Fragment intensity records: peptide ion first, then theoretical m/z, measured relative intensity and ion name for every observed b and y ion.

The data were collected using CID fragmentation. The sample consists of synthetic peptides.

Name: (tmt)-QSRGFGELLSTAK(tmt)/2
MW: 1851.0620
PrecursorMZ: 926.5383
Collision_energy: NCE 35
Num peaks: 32
358.229 50 b1
376.276 240 y1
431.740 10 b6++
445.261 30 b2
447.313 70 y2
496.262 10 b7++
548.361 100 y3
601.362 80 b3
609.346 10 b9++
626.361 10 y10++
635.393 190 y4
658.383 20 b4
703.385 30 b11++
704.411 20 y11++
738.904 50 b12++
747.927 90 y12++
748.477 120 y5
805.452 30 b5
861.561 280 y6
862.473 999 b6
990.603 40 y7
991.516 260 b7
1047.625 50 y8
1104.600 70 b8
1194.693 40 y9
1217.684 120 b9
1251.715 190 y10
1304.716 70 b10
1405.764 30 b11
1407.816 10 y11
1476.801 160 b12
1494.848 160 y12

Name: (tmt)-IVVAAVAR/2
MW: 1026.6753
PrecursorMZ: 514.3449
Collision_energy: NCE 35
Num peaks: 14
175.119 260 y1
246.156 30 y2
343.254 559 b1
345.224 30 y3
416.262 50 y4
442.323 340 b2
487.299 210 y5
541.391 190 b3
586.367 380 y6
612.428 320 b4
683.465 709 b5
685.436 999 y7
782.534 629 b6
853.571 470 b7

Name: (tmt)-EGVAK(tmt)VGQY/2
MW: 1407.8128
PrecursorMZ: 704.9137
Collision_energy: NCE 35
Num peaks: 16
359.213 240 b1
416.234 170 b2
466.230 40 y4
472.302 759 b5++
515.303 290 b3
521.837 709 b6++
550.347 420 b7++
586.340 150 b4
614.377 999 b8++
823.488 200 y5
894.525 410 y6
943.598 90 b5
993.593 80 y7
1042.666 40 b6
1050.615 420 y8
1099.688 40 b7

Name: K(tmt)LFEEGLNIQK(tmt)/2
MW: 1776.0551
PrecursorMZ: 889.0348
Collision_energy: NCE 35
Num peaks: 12
376.276 999 y1
618.418 333 b3
637.371 238 b9++
731.461 333 y4
844.545 380 y5
933.524 190 b6
1046.608 285 b7
1159.652 285 y8
1160.651 143 b8
1273.735 95 b9
1401.794 238 b10
1419.804 48 y10

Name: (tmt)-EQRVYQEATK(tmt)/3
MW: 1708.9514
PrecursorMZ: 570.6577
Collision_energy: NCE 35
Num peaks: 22
322.190 50 b3++
359.213 90 b1
371.724 10 b4++
376.276 100 y1
453.256 20 b5++
477.323 120 y2
484.766 20 y6++
487.271 30 b2
517.285 999 b6++
534.300 110 y7++
548.361 370 y3
581.806 90 b7++
612.351 30 y8++
617.325 70 b8++
643.372 10 b3
667.849 60 b9++
676.380 300 y9++
677.403 150 y4
742.441 20 b4
805.462 30 y5
968.525 20 y6
1067.593 10 y7

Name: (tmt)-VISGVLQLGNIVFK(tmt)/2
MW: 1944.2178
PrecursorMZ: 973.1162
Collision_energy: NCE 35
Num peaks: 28
329.239 250 b1
376.276 290 y1
442.323 290 b2
523.344 609 y2
529.355 220 b3
586.376 380 b4
622.413 519 y3
685.445 769 b5
735.497 180 y4
752.458 10 y12++
798.529 589 b6
809.000 20 y13++
849.540 190 y5
906.561 999 y6
926.587 769 b7
1019.645 559 y7
1039.671 579 b8
1096.693 170 b9
1147.704 440 y8
1210.736 260 b10
1260.788 669 y9
1323.820 360 b11
1359.856 100 y10
1416.878 270 y11
1422.888 360 b12
1503.910 490 y12
1569.957 210 b13
1616.994 370 y13

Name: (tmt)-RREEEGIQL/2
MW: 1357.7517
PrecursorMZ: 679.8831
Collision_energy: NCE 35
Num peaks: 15
260.160 30 y2
386.271 50 b1
400.732 170 b4++
430.266 10 y4
465.254 500 b5++
487.251 20 y8++
493.764 120 b6++
542.372 220 b2
550.307 150 b7++
559.309 80 y5
614.336 999 b8++
800.458 40 b4
929.500 20 b5
973.495 60 y8
1099.606 20 b7

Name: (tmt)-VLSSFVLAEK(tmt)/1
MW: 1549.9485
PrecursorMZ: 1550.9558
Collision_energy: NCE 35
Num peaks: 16
442.323 64 b2
505.318 179 y2
529.355 128 b3
576.355 295 y3
616.387 243 b4
689.440 333 y4
763.455 563 b5
788.508 166 y5
862.524 999 b6
935.576 90 y6
975.608 730 b7
1022.608 102 y7
1046.645 563 b8
1109.640 166 y8
1175.687 397 b9
1222.724 166 y9